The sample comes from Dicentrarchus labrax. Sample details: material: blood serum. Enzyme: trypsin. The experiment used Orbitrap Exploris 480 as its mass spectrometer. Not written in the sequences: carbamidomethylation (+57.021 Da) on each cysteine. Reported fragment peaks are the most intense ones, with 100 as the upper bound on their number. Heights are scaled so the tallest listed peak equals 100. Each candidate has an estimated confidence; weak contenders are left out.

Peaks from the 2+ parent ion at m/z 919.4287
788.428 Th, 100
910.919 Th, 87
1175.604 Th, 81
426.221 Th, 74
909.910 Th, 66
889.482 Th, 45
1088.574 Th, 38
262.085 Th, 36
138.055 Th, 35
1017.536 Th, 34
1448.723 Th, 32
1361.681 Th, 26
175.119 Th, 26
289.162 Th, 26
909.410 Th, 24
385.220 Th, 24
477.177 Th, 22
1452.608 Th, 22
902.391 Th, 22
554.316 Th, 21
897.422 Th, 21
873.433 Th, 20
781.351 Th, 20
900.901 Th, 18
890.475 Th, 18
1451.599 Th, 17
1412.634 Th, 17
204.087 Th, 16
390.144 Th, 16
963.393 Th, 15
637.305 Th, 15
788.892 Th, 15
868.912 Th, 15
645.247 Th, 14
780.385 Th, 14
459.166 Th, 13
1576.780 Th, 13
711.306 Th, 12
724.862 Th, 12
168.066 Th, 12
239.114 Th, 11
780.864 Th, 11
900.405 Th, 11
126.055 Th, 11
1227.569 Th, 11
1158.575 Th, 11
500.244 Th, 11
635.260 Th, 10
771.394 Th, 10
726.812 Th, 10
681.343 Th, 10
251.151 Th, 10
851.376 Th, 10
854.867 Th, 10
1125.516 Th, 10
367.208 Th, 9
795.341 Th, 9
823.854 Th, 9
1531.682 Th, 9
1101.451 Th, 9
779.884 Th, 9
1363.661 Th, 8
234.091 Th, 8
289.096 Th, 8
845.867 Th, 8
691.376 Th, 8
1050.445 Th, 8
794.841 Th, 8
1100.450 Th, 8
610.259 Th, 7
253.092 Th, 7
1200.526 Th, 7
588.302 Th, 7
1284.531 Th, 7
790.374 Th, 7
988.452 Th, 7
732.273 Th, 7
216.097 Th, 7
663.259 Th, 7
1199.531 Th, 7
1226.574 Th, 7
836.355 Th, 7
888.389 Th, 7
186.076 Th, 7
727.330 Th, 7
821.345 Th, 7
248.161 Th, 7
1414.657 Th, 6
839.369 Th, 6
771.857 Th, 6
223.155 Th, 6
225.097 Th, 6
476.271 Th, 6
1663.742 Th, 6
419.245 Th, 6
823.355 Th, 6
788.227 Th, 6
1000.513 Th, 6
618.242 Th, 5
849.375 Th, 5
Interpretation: TCQSWSAQTPHKHNR
P(correct): 0.99
Formula: C76H116N28O24S; Theoretical neutral mass: 1836.8438 Da; Bonds covered: 14 of 14; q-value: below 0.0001; From protein: Plasminogen (plg, A0A8C4EPU0); Protein positions: 295-309; Organism: Dicentrarchus labrax; Residues whose order the peaks leave open: none
Peaks accounted for:
m/z 175.119: y1
m/z 289.162: y2
m/z 426.221: y3
m/z 554.316: y4
m/z 691.376: y5
m/z 788.428: y6
m/z 889.482: y7
m/z 1017.536: y8
m/z 1088.574: y9
m/z 1175.604: y10
m/z 588.302: y10++
m/z 1361.681: y11
m/z 681.343: y11++
m/z 1448.723: y12
m/z 724.862: y12++
m/z 1576.780: y13
m/z 788.892: y13++
m/z 868.912: y14++
m/z 262.085: b2
m/z 390.144: b3
m/z 477.177: b4
m/z 663.259: b5
m/z 1284.531: b11
m/z 1412.634: b12
m/z 1663.742: b14
m/z 771.394: y6-NH3
m/z 1000.513: y8-NH3
m/z 1158.575: y10-NH3
m/z 779.884: y13-H2O++
m/z 780.385: y13-NH3++
m/z 459.166: b4-H2O
m/z 645.247: b5-H2O
m/z 732.273: b6-H2O
m/z 1531.682: b13-H2O
m/z 823.854: b14-NH3++
m/z 234.091: a2
m/z 635.260: a5
m/z 910.919: precursor-NH3++
m/z 216.097: internal-QS
m/z 289.096: internal-CQ